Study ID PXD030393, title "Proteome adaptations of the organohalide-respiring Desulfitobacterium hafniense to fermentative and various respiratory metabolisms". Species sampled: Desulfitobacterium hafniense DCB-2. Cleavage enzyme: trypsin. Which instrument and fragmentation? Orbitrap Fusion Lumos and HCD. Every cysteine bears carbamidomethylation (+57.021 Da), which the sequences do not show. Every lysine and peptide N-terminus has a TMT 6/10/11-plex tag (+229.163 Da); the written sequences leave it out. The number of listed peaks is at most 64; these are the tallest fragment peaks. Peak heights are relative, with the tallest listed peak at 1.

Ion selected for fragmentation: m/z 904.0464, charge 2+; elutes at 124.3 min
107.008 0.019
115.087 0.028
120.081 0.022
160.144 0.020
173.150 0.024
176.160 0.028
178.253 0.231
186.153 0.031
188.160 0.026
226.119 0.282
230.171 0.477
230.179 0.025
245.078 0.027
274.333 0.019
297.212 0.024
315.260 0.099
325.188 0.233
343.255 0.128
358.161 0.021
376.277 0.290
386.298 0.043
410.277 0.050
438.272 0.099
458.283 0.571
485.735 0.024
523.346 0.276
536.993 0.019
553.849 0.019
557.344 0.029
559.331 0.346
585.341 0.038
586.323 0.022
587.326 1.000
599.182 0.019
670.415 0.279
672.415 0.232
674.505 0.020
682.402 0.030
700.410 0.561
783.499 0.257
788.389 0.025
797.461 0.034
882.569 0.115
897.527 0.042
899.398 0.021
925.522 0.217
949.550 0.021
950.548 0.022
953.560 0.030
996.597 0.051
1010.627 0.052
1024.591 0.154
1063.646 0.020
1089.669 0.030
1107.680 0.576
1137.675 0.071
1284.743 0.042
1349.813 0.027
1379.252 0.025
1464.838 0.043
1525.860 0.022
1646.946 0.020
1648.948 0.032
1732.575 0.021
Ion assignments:
* 376.277 = y1 +K
* 523.346 = y2 +F
* 670.415 = y3 +F
* 783.499 = y4 +L
* 882.569 = y5 +V
* 1010.627 = y6 +Q
* 1107.680 = y7 +P
* 1349.813 = y9 +EI
* 1464.838 = y10 +D
* 343.255 = b1 +L
* 458.283 = b2 +D
* 587.326 = b3 +E
* 700.410 = b4 +I
* 797.461 = b5 +P
* 925.522 = b6 +Q
* 1024.591 = b7 +V
* 1137.675 = b8 +L
* 1284.743 = b9 +F
* 682.402 = b4-H2O
* 315.260 = a1
* 559.331 = a3
* 672.415 = a4
* 897.527 = a6
* 996.597 = a7
* 226.119 = internal PQ
* 245.078 = internal DE
* 325.188 = internal PQV
* 358.161 = internal DEI
* 438.272 = internal IPQV
* 585.341 = internal PQVLF
* 120.081 = immonium F
* 230.171 = tag ion
Match: LDEIPQVLFFK
Estimated probability: 99%
Not ruled out: -
Modifications: only the fixed ones; Calculated monoisotopic mass: 1806.0697 Da; Mass error: +4.7 ppm; Share of listed intensity explained: 87%; Bond coverage: 10 of 10; Source protein: Thioredoxin domain protein (Dhaf_0850, B8FX27); Protein positions: 71-81; Residues the ladder does not order: none